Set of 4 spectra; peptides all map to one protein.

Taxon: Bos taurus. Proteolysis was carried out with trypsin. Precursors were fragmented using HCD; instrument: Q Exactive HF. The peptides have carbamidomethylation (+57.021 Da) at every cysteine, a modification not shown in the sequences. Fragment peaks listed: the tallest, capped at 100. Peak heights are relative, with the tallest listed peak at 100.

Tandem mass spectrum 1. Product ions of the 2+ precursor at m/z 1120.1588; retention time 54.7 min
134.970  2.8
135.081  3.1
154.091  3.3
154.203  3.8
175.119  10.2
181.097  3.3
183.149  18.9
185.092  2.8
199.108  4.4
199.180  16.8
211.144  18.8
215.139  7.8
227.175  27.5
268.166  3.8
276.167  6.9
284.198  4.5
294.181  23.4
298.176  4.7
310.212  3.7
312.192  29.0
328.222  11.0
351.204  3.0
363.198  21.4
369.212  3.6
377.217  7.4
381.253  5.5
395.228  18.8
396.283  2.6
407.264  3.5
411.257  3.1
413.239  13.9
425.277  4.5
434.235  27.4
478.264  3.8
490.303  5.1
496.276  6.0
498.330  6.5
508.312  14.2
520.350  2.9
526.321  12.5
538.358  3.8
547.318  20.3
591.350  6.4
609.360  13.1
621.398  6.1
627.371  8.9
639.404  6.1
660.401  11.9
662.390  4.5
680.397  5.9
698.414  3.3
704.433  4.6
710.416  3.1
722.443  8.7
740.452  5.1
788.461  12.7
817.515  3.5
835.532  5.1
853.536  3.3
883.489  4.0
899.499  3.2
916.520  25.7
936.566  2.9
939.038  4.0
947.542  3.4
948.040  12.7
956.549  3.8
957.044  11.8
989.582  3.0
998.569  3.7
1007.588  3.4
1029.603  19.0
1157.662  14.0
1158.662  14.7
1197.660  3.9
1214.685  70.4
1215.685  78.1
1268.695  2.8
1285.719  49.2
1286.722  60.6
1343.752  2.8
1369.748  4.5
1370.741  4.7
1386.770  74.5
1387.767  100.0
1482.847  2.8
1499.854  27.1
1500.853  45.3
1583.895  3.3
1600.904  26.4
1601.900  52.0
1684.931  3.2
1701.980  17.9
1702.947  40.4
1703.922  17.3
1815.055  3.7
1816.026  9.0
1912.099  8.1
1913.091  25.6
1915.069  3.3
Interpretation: LLTPLTTLTAGQIQQLLASTR
Assignment confidence: secure
Fragment annotation: 175.119 y1 | 276.167 y2 | 363.198 y3 | 434.235 y4 | 547.318 y5 | 660.401 y6 | 788.461 y7 | 916.520 y8 | 1029.603 y9 | 1157.662 y10 | 1214.685 y11 | 1285.719 y12 | 1386.770 y13 | 1499.854 y14 | 1600.904 y15 | 1912.099 y18 | 956.549 y18++ | 227.175 b2 | 328.222 b3 | 425.277 b4 | 538.358 b5 | 639.404 b6 | 740.452 b7 | 853.536 b8 | 899.499 y8-NH3 | 1197.660 y11-NH3 | 1268.695 y12-NH3 | 1369.748 y13-NH3 | 1684.931 y16-NH3 | 947.542 y18-H2O++ | 948.040 y18-NH3++ | 998.569 y19-NH3++ | 310.212 b3-H2O | 407.264 b4-H2O | 520.350 b5-H2O | 621.398 b6-H2O | 722.443 b7-H2O | 835.532 b8-H2O | 936.566 b9-H2O | 199.180 a2 | 181.097 TP-H2O internal | 183.149 PL-CO internal | 199.108 TP internal | 211.144 PL internal | 215.139 LT internal | 294.181 LTP-H2O internal | 312.192 LTP internal | 413.239 TPLT internal | 526.321 PLTTL internal | 627.371 PLTTLT internal | 1158.662 y10 iso1 | 1215.685 y11 iso1 | 1286.722 y12 iso1 | 1370.741 y13-NH3 iso1 | 1387.767 y13 iso1 | 1500.853 y14 iso1

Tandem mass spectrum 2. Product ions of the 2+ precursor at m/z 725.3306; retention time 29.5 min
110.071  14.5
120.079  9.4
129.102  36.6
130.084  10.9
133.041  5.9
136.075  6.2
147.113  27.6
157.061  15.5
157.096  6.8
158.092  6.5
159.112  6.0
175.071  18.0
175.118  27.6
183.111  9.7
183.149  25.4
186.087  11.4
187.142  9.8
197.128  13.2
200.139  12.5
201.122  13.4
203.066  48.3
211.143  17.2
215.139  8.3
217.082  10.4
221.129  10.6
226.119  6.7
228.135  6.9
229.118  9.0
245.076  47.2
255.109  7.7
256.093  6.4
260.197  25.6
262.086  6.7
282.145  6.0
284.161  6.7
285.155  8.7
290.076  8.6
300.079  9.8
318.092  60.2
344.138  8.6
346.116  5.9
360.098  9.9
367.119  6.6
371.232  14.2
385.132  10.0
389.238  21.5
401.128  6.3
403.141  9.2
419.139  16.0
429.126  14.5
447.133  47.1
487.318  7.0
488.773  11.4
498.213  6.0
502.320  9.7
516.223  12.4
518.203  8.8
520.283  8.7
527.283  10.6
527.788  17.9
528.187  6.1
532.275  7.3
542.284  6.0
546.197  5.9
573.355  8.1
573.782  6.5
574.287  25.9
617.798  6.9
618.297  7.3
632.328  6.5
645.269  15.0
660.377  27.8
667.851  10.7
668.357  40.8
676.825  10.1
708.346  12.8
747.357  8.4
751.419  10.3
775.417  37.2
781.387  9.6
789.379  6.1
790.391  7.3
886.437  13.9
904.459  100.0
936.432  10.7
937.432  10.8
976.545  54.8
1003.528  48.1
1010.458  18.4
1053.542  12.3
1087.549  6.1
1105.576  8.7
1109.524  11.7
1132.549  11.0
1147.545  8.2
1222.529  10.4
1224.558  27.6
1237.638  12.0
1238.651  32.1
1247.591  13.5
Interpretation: SDDEVEDSAIELK
Assignment confidence: secure
Fragment annotation: 147.113 y1 | 260.197 y2 | 389.238 y3 | 502.320 y4 | 573.355 y5 | 775.417 y7 | 904.459 y8 | 1003.528 y9 | 1247.591 y11 | 203.066 b2 | 318.092 b3 | 447.133 b4 | 546.197 b5 | 129.102 y1-H2O | 130.084 y1-NH3 | 371.232 y3-H2O | 300.079 b3-H2O | 429.126 b4-H2O | 528.187 b5-H2O | 175.071 a2 | 419.139 a4 | 403.141 EDSA internal

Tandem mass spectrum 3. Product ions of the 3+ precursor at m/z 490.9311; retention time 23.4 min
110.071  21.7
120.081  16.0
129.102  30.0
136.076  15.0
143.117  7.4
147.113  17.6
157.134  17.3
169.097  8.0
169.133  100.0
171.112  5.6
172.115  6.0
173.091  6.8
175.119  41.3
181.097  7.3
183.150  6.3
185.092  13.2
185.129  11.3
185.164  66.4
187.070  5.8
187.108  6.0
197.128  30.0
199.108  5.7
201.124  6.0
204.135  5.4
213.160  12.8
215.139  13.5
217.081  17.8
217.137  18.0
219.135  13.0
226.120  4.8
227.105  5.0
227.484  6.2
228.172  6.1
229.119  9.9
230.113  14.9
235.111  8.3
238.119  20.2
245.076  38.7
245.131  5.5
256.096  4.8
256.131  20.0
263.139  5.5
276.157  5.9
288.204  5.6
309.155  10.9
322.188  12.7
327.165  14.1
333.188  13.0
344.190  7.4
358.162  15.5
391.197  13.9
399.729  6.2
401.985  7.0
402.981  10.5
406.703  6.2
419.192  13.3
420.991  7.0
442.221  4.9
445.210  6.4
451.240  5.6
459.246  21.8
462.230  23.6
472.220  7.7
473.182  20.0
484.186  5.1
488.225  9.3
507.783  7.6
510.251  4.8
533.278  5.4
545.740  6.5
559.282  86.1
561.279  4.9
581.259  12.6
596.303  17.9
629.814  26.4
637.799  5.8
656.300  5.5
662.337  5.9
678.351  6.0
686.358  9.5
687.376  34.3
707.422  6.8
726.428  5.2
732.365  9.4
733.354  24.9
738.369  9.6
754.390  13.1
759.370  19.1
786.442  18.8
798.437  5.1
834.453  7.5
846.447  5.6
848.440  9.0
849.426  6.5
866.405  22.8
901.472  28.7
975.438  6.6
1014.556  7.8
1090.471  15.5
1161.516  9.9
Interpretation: VIDELDVKPEGTR
Assignment confidence: secure
Fragment annotation: 175.119 y1 | 333.188 y3 | 462.230 y4 | 559.282 y5 | 687.376 y6 | 344.190 y6++ | 786.442 y7 | 901.472 y8 | 451.240 y8++ | 1014.556 y9 | 507.783 y9++ | 629.814 y11++ | 686.358 y12++ | 213.160 b2 | 185.164 a2 | 358.162 IDE internal

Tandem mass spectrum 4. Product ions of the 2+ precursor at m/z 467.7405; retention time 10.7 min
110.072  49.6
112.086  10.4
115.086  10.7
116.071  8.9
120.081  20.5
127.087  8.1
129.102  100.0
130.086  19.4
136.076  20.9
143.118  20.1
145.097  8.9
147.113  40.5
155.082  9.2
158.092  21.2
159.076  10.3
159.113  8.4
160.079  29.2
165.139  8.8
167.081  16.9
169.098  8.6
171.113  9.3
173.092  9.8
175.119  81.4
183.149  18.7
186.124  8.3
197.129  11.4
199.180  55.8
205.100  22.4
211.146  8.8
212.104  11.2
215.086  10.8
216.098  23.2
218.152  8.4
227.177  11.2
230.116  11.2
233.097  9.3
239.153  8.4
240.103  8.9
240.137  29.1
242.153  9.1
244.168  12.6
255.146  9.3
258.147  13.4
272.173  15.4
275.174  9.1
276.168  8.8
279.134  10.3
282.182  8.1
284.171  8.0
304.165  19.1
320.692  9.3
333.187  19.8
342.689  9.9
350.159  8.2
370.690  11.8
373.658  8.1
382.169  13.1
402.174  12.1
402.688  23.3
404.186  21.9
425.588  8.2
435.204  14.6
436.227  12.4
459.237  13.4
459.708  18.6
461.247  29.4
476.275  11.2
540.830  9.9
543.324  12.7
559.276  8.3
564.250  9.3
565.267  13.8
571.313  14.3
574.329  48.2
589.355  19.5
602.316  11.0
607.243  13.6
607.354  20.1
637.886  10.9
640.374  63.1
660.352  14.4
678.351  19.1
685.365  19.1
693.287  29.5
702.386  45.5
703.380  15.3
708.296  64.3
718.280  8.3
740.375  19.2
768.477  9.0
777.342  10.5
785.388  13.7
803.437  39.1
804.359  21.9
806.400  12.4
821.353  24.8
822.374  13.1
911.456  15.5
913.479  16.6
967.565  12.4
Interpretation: MTQLQGTR
Assignment confidence: secure
Fragment annotation: 175.119 y1 | 276.168 y2 | 333.187 y3 | 461.247 y4 | 574.329 y5 | 702.386 y6 | 803.437 y7 | 233.097 b2 | 158.092 y1-NH3 | 685.365 y6-NH3 | 342.689 y6-H2O++ | 215.086 b2-H2O | 205.100 a2 | 459.237 parent-NH3++ | 112.086 imm. R-NH3
Probably mixed in: KPPLAQKPTVAPR, charge 3, m/z 468.29; its peaks: 272.173 y2 | 543.324 y5 | 640.374 y6 | 768.477 y7 | 967.565 y9

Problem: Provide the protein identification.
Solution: Collagen alpha-3(VI) chain (COL6A3, E1BB91).